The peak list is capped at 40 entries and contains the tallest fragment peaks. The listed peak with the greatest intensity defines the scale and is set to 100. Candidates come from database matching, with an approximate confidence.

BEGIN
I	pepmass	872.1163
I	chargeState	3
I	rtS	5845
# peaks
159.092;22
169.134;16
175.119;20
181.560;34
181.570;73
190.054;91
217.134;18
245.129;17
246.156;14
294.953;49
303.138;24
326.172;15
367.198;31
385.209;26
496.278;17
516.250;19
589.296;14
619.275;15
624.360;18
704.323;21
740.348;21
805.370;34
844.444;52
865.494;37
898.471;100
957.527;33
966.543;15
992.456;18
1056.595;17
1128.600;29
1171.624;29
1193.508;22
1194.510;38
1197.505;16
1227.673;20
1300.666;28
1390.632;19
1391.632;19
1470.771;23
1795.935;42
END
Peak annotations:
  175.119 y1 +R
  624.360 y5
  844.444 y7 +GY
  957.527 y8 +I
  1056.595 y9 +V
  1171.624 y10 +D
  1300.666 y11 +E
  1470.771 y12 +K(ac)
  1795.935 y15 +PEV
  898.471 y15^2
  190.054 b1 +(ac)-M(ox)
  303.138 b2 +L
  619.275 b5 +SQT
  326.172 b3-CH4SO
  385.209 internal-DVIG
  496.278 internal-PEVK(ac)
  740.348 internal-PEVK(ac)ED
Candidates, best first:
1. (ac)-M(ox)LSQTSIPEVK(ac)EDVIGYALHQR 99%
Elemental formula: C114H184N30O38S
Mass error: +6.2 ppm
Matched intensity: 49%
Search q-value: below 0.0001
Source protein: Protein BCH1 (BCH1, Q05029)
Protein positions: 1-22
Stretches of unproven order: S3-T5, S6-I7, P8-V10, G16-Y17, A18-Q21

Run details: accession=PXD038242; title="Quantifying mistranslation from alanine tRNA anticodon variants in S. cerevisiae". The biological material was derived from Saccharomyces cerevisiae. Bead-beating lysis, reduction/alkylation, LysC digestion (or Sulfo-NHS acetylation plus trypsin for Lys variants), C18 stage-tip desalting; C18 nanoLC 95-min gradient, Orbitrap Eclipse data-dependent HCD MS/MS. Sample conditions: material: cells; medium: medium lacking leucine and uracil. Digested with trypsin. Mass spectrometer Orbitrap Eclipse, fragmentation HCD.